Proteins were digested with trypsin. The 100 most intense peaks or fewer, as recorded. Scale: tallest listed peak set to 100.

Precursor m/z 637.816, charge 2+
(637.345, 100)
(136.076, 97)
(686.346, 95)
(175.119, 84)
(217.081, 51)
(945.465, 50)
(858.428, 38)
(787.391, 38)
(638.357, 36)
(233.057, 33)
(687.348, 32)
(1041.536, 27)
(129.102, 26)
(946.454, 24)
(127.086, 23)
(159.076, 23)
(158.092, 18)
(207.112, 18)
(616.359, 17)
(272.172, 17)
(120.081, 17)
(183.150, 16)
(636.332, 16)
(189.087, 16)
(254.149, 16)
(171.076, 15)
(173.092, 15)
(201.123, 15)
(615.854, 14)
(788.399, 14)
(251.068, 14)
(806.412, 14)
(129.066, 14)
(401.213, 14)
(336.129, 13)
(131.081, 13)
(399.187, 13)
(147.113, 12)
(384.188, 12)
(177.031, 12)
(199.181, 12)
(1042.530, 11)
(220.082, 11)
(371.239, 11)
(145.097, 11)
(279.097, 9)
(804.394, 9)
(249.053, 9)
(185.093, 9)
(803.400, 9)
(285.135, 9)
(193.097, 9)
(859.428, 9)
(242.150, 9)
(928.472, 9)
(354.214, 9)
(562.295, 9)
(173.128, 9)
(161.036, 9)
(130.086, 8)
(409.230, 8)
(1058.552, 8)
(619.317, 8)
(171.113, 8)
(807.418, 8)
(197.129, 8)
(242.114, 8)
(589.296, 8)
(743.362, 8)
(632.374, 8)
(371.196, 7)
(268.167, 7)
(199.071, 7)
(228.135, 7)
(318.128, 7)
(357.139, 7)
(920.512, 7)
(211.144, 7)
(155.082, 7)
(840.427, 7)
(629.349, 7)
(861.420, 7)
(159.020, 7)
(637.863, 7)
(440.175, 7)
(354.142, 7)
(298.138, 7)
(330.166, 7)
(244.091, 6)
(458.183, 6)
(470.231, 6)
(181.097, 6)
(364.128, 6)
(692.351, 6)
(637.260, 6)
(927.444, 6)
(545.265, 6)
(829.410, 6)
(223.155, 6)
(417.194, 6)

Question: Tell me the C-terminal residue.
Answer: Arginine, symbol R.

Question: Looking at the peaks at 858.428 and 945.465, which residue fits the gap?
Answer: Observed difference: 87.037. Matching residue: serine (S). Residue mass: 87.032.

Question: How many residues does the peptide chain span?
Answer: The peptide is 12 residues long.

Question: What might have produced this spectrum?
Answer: TDLSATPSTPER
Estimated probability: 0.99
Alternatives: none found

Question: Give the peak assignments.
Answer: 686.346: b7 | 175.119: y1 | 217.081: b2 | 945.465: y9 | 858.428: y8 | 787.391: y7 | 687.348: b7 iso1 | 1041.536: y10-NH3 | 158.092: y1-NH3 | 189.087: a2 | 788.399: y7 iso1 | 401.213: y3 | 399.187: b4-H2O | 384.188: y3-NH3 | 859.428: y8 iso1 | 1058.552: y10 | 589.296: y5 | 199.071: b2-H2O | 840.427: y8-H2O | 330.166: b3 | 470.231: b5-H2O | 927.444: y9-H2O | 417.194: b4

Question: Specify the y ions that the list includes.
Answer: y1, y3, y5, y7, y8, y9 and y10.